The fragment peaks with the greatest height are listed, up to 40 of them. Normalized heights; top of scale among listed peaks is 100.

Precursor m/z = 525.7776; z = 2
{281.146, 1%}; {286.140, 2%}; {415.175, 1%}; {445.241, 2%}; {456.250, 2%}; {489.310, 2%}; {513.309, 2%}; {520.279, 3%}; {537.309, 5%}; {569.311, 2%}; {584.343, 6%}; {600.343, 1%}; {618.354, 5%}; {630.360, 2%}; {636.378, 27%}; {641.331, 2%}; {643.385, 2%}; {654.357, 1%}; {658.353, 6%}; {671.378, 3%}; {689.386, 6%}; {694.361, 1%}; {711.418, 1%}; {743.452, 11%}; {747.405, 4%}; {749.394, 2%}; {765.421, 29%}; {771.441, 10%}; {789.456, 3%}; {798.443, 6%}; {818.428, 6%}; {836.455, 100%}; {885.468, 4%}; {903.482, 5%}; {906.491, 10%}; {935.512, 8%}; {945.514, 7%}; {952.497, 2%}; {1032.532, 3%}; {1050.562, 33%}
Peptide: DVAEVRKSF (confidence 0.99)
Precursor mass error: -9.4 ppm; Backbone bonds with an ion: 7 of 8; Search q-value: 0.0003; Residues whose order the peaks leave open: R6-K7
Fragment ions: b3 = 286.140, b4 = 415.175, int. AEVR = 456.250, int. EVRK = 513.309, y4-17 = 520.279, y4 = 537.309, y5-18 = 618.354, y5 = 636.378, y6-18 = 747.405, y6 = 765.421, b7 = 798.443, y7-18 = 818.428, y7 = 836.455, b8 = 885.468, y8 = 935.512, precursor = 1050.562

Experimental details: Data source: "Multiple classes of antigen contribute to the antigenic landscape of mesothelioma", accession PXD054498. The sample originates from Homo sapiens. Conditions of this sample: material: pleural effusion cells; clinical group: epithelioid malignant pleural mesothelioma; extract: HLA class I peptides (W6/32 immunoprecipitation). Measurement was carried out with no protease digestion. Instrument for these spectra: Bruker Daltonics timsTOF series.